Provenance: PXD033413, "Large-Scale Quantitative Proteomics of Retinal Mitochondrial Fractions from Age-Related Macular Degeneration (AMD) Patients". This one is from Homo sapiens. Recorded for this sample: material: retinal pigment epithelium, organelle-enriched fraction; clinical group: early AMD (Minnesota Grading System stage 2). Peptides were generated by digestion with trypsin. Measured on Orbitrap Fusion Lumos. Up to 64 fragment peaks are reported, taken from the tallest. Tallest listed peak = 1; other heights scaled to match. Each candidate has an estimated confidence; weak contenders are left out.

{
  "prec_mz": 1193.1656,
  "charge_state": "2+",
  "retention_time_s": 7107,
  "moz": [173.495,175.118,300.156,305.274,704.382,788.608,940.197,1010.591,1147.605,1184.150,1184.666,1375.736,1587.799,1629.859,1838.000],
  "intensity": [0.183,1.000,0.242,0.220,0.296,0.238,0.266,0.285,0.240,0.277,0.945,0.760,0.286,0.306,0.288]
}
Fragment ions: 175.118: y1 +R, 704.382: y6, 1375.736: y12, 300.156: b3 +EAV, 1010.591: b9, 1147.605: y10-H2O, 1184.150: precursor-H2O 2+, 1184.666: precursor-NH3 2+
Best candidate: EAVLITLNRPIVYAQPVAFDR, low, 60%; else another sequence or form, low, 40%
Precursor neutral mass: 2384.317 Da